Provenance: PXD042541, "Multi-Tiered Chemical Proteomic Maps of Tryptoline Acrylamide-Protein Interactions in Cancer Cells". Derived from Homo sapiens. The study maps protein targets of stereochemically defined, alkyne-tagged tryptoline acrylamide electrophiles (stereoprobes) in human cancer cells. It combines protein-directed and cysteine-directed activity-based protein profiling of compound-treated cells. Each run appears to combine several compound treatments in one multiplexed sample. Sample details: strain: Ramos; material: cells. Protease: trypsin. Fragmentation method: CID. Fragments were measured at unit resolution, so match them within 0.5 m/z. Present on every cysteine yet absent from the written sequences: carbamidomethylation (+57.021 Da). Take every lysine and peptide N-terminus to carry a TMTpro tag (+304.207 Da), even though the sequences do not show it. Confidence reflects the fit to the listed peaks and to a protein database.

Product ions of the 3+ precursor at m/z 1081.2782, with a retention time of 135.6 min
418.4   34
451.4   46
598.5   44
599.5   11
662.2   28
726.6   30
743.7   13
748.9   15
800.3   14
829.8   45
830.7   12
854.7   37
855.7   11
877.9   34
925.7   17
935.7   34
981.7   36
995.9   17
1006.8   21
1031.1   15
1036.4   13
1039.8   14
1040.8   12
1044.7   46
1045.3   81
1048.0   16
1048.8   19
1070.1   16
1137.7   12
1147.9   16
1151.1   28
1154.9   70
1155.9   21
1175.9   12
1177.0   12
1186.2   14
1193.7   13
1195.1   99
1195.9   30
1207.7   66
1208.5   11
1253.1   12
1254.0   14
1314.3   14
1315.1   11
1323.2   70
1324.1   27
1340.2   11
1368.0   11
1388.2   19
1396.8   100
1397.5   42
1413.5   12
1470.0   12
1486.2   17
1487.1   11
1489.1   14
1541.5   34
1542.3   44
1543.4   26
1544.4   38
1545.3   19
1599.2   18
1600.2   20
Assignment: GSEIEDLVLLDEESRPVNLPPALK, 0.99
Molecular formula: C132[13C]14H243N31[15N]4O46
Error: +0.8 ppm
Explained intensity: 18%
Cleavages seen: 9 of 23
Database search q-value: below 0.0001
Protein match: CDKN2A-interacting protein (CDKN2AIP, Q9NXV6)
Position in protein: 551-574
Organism: Homo sapiens
Observed mass: 3240.813 Da
Order not shown by the fragments: G1-S2, E3-V8, L9-D11, S14-R15, P16-N18, P20-A22
Fragment ions: 451.4 = y1 +K, 829.8 = y5, 1253.1 = y9, 748.9 = y11++ +SR, 877.9 = y13++ +EE, 1397.5 = y22++, 1147.9 = b8, 1489.1 = b11 +LLD, 995.9 = b15++, 1151.1 = b18++ +PVN, 1340.2 = b22++, 925.7 = y6-NH3, 830.7 = y5 M+1